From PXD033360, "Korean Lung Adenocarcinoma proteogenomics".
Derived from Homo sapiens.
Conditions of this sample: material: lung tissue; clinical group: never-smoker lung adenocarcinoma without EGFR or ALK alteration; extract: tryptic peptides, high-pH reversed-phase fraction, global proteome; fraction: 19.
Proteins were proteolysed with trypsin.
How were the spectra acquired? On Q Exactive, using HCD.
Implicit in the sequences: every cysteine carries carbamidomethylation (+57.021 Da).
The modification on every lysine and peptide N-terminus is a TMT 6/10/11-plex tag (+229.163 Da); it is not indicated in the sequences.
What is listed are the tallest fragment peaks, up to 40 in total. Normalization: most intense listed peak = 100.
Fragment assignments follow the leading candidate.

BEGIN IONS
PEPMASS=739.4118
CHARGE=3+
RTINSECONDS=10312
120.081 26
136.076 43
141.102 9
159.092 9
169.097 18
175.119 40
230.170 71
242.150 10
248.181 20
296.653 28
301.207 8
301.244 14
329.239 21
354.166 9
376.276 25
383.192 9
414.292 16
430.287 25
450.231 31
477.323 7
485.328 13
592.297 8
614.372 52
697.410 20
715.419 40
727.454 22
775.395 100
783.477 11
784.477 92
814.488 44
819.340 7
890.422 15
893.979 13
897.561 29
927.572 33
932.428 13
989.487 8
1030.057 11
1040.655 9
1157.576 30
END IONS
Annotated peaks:
175.119	y1
592.297	y4
296.653	y4^2
354.166	y5^2
893.979	y15^2
329.239	b1
430.287	b2
614.372	b4
715.419	b5
814.488	b6
927.572	b7
1040.655	b8
819.340	y6-17
932.428	y7-17
697.410	b5-18
301.244	a1
230.170	whole tag
Candidate: VTPSTVLLQVLEDTCRR
How sure: 0.99
Modifications: only the fixed ones; Molecular formula: C92[13C]4H167N26[15N]O30S; Calculated mass: 2215.2197 Da; Intensity explained: 44%; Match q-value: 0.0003; Source protein: Tether containing UBX domain for GLUT4 (ASPSCR1, Q9BZE9); Residues: 26-42; Precursor neutral mass: 2215.214 Da